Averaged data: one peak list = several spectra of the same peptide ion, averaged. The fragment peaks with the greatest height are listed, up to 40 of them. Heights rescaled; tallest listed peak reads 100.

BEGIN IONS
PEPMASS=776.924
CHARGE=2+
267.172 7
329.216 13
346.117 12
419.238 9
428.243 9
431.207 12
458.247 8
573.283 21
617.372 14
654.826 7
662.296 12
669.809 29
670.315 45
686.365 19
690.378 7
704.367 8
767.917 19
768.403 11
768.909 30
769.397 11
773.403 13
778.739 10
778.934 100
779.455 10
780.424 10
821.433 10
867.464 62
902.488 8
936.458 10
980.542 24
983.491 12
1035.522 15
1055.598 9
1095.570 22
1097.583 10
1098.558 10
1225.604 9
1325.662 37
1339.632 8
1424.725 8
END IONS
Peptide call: KVTEDLSYVVMLR
ID confidence: near certain
Modified residues: none
Assignments: b(3) (329.216); internal TED (346.117); y(3) (419.238); b(4) (458.247); b(5) (573.283); y(5) (617.372); y(11)-NH3^2+ (654.826); b(6) (686.365); y(12)-NH3^2+ (704.367); prec-H2O^2+ (767.917); prec-NH3^2+ (768.403); b(7) (773.403); y(6) (780.424); y(7) (867.464); b(8) (936.458); y(8) (980.542); b(9) (1035.522); y(9) (1095.570); y(11) (1325.662); y(12) (1424.725)

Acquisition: Taxonomy: Zea mays. Fragmentation by CID.